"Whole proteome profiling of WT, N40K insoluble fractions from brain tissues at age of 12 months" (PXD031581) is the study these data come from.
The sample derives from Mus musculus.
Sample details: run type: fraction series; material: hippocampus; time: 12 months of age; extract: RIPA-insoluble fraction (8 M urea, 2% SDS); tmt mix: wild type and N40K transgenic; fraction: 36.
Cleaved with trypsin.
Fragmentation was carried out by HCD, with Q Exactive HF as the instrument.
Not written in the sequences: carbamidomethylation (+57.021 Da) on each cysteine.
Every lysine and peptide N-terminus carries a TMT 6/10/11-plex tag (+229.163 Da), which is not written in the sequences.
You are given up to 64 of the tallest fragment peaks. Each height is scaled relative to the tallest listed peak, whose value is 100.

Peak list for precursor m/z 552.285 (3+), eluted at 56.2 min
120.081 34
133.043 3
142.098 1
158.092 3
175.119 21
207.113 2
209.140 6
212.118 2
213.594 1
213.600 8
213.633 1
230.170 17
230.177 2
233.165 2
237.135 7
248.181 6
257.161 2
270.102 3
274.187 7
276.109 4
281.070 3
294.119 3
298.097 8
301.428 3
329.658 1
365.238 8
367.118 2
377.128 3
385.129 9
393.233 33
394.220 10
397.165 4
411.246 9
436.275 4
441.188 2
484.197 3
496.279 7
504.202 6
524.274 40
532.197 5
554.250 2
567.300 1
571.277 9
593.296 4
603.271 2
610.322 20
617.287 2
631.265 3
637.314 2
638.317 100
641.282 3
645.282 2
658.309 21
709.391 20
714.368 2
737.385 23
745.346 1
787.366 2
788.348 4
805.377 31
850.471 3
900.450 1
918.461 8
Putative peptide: YMNVLFSCHVR
Est. probability: 0.99
Modified residues: only the fixed ones
Monoisotopic mass: 1653.8322 Da
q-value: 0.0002
Source protein: Unconventional myosin-Id (Myo1d, Q5SYD0)
Organism: Mus musculus
Observed mass: 1653.833 Da
Order taken from the database: none
Fragment matches:
120.081 34 imm F
133.043 3 imm C(cam)
142.098 1 n/a
158.092 3 y1-NH3
175.119 21 y1
207.113 2 n/a
209.140 6 internal HV-CO
212.118 2 n/a
213.594 1 n/a
213.600 8 n/a
213.633 1 n/a
230.170 17 cleaved tag
230.177 2 n/a
233.165 2 n/a
237.135 7 internal HV
248.181 6 n/a
257.161 2 y2-NH3
270.102 3 internal CH-CO
274.187 7 y2
276.109 4 n/a
281.070 3 n/a
294.119 3 n/a
298.097 8 internal CH
301.428 3 n/a
329.658 1 y5++
365.238 8 a1
367.118 2 internal SCH-H2O
377.128 3 n/a
385.129 9 internal SCH
393.233 33 b1
394.220 10 y3-NH3
397.165 4 internal CHV
411.246 9 y3
436.275 4 n/a
441.188 2 n/a
484.197 3 internal SCHV
496.279 7 a2
504.202 6 n/a
524.274 40 b2
532.197 5 internal FSCH
554.250 2 y4-NH3
567.300 1 n/a
571.277 9 y4
593.296 4 n/a
603.271 2 n/a
610.322 20 a3
617.287 2 n/a
631.265 3 n/a
637.314 2 n/a
638.317 100 b3
641.282 3 y5-NH3
645.282 2 n/a
658.309 21 y5
709.391 20 a4
714.368 2 n/a
737.385 23 b4
745.346 1 n/a
787.366 2 y6-H2O
788.348 4 y6-NH3
805.377 31 y6
850.471 3 b5
900.450 1 y7-H2O
918.461 8 y7